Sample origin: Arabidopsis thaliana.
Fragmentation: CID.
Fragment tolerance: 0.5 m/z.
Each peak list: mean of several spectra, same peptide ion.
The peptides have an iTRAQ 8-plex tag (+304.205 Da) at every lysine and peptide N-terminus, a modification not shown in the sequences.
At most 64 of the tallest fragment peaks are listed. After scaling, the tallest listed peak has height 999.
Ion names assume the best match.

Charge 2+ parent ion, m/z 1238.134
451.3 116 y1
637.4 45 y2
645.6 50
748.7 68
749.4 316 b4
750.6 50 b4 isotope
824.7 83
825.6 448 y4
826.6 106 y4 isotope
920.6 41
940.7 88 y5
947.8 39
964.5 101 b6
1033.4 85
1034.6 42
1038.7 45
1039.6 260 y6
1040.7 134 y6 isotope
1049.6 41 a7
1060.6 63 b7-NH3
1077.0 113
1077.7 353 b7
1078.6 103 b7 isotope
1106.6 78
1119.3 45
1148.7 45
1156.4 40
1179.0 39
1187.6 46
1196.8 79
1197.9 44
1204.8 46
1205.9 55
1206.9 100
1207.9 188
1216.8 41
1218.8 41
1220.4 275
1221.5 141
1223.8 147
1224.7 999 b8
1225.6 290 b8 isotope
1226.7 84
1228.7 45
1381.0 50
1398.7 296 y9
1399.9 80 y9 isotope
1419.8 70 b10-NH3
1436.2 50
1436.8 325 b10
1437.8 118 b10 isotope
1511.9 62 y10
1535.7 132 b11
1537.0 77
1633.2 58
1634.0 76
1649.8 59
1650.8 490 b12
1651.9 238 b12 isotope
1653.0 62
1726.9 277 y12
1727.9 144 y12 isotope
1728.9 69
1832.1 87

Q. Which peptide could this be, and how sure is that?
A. SQNDTNLFPDVDSTWK, almost certain

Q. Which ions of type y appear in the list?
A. y1, y2, y4, y5, y6, y9, y10 and y12.

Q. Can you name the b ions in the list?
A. b4, b6, b7, b8, b10, b11 and b12.